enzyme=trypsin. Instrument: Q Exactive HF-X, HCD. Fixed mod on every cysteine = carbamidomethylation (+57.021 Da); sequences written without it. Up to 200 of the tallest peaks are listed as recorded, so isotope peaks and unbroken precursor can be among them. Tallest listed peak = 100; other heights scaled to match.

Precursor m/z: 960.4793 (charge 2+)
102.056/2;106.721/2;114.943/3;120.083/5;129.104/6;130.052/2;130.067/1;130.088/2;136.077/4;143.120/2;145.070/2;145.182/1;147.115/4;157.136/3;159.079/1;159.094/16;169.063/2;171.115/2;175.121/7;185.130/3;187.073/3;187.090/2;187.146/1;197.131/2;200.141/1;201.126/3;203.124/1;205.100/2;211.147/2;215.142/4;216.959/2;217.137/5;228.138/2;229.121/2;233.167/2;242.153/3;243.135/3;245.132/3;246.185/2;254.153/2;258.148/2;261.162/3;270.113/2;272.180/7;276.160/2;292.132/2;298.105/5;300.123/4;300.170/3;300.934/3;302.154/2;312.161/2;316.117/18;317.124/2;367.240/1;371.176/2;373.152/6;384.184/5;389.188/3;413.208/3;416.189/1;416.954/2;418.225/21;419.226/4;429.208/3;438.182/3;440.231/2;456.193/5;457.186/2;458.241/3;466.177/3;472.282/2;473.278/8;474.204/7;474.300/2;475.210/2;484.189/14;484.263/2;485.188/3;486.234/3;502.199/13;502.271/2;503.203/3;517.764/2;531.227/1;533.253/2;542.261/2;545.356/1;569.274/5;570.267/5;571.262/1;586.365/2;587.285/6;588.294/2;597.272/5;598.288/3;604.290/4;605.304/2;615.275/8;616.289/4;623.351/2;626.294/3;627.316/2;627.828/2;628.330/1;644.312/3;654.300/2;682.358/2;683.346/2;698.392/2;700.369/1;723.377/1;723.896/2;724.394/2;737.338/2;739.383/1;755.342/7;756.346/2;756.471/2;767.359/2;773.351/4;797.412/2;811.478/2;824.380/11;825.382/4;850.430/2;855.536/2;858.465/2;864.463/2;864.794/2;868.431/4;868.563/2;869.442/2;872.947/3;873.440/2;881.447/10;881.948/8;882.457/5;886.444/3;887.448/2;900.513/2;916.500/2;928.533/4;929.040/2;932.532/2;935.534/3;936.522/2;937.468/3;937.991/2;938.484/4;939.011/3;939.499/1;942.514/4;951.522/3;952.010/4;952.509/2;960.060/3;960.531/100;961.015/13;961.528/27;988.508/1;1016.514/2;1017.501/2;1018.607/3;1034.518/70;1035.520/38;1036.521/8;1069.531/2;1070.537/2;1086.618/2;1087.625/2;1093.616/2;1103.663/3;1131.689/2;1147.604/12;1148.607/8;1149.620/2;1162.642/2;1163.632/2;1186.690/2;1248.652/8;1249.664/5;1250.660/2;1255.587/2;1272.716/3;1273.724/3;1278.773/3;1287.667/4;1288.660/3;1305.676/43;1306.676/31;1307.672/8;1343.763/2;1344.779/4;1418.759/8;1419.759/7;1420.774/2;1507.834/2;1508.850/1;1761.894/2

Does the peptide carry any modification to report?
None to report.

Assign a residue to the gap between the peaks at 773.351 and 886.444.
The gap comes to 113.093. The residue that fits is leucine or isoleucine (L/I), residue mass 113.084.

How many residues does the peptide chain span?
17 residues long.

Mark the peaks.
| m/z | ion |
|---|---|
| 1034.518 | y9 |
| 1305.676 | y12 |
| 1035.520 | y9 iso1 |
| 1306.676 | y12 iso1 |
| 418.225 | y3 |
| 316.117 | b3 |
| 159.094 | W immonium |
| 484.189 | b4-H2O |
| 502.199 | b4 |
| 1147.604 | y10 |
| 824.380 | y7 |
| 1418.759 | y13 |
| 1148.607 | y10 iso1 |
| 1036.521 | y9 iso2 |
| 1248.652 | y11 |
| 1307.672 | y12 iso2 |
| 474.204 | a4 |
| 1419.759 | y13 iso1 |
| 755.342 | b7-H2O |
| 175.121 | y1 |
| 373.152 | GEW internal |
| 1249.664 | y11 iso1 |
| 597.272 | b5-H2O |
| 298.105 | b3-H2O |
| 215.142 | TL internal |
| 604.290 | y5 |
| 868.431 | b8-H2O |
| 825.382 | y7 iso1 |
| 419.226 | y3 iso1 |
| 1287.667 | y12-H2O |
| 136.077 | Y immonium |
| 773.351 | b7 |
| 485.188 | b4-H2O iso1 |
| 187.073 | b2 |
| 503.203 | b4 iso1 |
| 886.444 | b8 |
| 1288.660 | y12-H2O iso1 |
| 937.468 | y8 |
| 171.115 | IG internal |
| 1250.660 | y11 iso2 |
| 1149.620 | y10 iso2 |
| 533.253 | y4 |
| 317.124 | b3 iso1 |
| 869.442 | b8-H2O iso1 |
| 887.448 | b8 iso1 |
| 169.063 | b2-H2O |
| 197.131 | TL-H2O internal |
| 767.359 | y6 |
| 102.056 | a1 |
| 292.132 | GYA internal |
| 143.120 | IG-CO internal |
| 756.346 | b7-H2O iso1 |
| 654.300 | b6-H2O |
| 502.271 | PIGYA internal |
| 1420.774 | y13 iso2 |
| 211.147 | LP internal |
| 475.210 | a4 iso1 |
| 517.764 | y9(2+) |
| 1016.514 | y9-H2O |
| 159.079 | a2 |
| 187.146 | TL-CO internal |

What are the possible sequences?
EGEWIGTLPIGYADGWR - 99%

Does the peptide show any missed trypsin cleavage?
None were missed.

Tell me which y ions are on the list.
y1, y3, y4, y5, y6, y7, y8, y9, y10, y11, y12 and y13.

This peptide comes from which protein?
Alanine racemase (alr, A0AAW9JZ65, Carnobacterium maltaromaticum), residues 279 to 295.